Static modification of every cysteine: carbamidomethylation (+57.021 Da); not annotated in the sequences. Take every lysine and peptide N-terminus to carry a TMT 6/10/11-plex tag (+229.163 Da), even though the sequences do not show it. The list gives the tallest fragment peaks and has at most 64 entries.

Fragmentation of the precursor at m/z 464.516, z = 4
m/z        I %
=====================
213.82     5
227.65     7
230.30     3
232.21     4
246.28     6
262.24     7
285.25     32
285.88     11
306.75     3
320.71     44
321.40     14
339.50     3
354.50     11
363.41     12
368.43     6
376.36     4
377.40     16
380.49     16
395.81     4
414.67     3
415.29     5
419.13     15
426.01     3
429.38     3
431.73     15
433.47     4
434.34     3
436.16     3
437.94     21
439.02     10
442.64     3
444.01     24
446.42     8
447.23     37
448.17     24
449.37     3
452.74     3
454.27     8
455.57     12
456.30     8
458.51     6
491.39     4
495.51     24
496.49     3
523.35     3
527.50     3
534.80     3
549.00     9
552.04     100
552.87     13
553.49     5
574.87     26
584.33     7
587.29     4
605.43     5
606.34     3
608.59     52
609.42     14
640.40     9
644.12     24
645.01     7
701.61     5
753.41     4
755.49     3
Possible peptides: {"SHDAIIDDLNRK": 0.99}
Mods: only the fixed ones
Calculated monoisotopic mass: 1854.0365 Da
Share of listed intensity explained: 48%
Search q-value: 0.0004
Taxon: Homo sapiens
Precursor neutral mass: 1854.035 Da
Order not shown by the fragments: S1-H2, L9-R11
Peaks accounted for: 285.25 b3^2 | 320.71 b4^2 | 376.36 y1 | 377.40 b5^2 | 380.49 y4^2 | 437.94 y5^2 | 454.27 b2 | 495.51 y6^2 | 549.00 b8^2 | 552.04 y7^2 | 608.59 y8^2 | 640.40 b4 | 644.12 y9^2 | 753.41 b5

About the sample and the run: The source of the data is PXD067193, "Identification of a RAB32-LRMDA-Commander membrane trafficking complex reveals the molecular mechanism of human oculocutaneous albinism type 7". The material is from Homo sapiens. Sample conditions: material: GFP-trap pulldown from cultured cells; treatment: GFP-trap pull-down; method: TMT 10plex, high-pH fractionated, SPS-MS3, Proteome Discoverer result file. Protein cleavage by trypsin. Fragment ions were generated by CID. Expect fragment mass errors of up to 0.5 m/z.